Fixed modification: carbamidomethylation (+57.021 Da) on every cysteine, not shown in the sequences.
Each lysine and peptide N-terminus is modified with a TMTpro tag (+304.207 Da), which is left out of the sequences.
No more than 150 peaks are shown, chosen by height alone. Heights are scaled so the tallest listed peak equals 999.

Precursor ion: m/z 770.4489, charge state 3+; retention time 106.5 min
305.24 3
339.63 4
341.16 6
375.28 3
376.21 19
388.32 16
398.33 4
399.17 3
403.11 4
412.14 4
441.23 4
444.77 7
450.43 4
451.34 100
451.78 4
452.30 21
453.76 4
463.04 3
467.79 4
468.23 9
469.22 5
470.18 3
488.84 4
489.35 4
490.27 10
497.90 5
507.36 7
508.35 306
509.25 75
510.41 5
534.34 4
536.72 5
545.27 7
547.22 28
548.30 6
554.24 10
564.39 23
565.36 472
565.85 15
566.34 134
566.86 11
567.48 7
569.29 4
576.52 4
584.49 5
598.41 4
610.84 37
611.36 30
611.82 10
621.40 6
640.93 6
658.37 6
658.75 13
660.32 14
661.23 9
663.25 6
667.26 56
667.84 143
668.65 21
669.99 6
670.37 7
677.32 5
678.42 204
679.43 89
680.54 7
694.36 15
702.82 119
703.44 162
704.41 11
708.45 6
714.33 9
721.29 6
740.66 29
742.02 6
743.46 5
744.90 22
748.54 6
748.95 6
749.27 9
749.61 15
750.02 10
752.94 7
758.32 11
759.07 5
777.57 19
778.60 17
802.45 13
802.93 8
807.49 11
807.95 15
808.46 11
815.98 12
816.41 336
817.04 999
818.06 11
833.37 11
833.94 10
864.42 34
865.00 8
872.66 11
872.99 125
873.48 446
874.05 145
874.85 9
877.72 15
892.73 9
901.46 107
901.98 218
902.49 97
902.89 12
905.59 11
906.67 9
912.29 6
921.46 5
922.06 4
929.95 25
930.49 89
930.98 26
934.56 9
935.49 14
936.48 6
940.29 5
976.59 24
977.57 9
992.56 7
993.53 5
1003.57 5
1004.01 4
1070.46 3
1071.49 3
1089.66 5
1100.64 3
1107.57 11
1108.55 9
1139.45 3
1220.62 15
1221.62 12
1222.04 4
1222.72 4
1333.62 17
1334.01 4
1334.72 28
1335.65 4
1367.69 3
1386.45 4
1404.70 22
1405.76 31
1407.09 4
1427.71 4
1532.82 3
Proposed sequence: ASASSGGLGDLLAQVLGGK
Assignment confidence: 0.99
PTMs: only the fixed ones | Chemical formula: C88[13C]14H175N23[15N]4O32 | Error: +0.0 ppm | Matched intensity: 48% | Cleavages seen: 8 of 18 | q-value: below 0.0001
Peak labels:
y1+ 451.34
y2+ 508.35
y3+ 565.36
y4+ 678.42
y7+ 976.59
y12++ 744.90
b11++ 610.84
b12++ 667.84
b13+ 1404.70
b13++ 702.82
b15++ 816.41
b16++ 873.48
b17++ 901.98
b18++ 930.49
y3-H2O+ 547.22
y2+ M+1 509.25
y3-H2O+ M+1 548.30
y4+ M+1 679.43
y7+ M+1 977.57

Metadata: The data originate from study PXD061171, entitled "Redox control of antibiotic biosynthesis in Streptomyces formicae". organism=Streptomyces formicae. Sample details: material: whole-cell biomass; medium: SFM agar; time: 5 days growth. Enzymatic digestion was performed using trypsin. Acquisition: CID on Orbitrap Eclipse. Expect fragment mass errors of up to 0.5 m/z.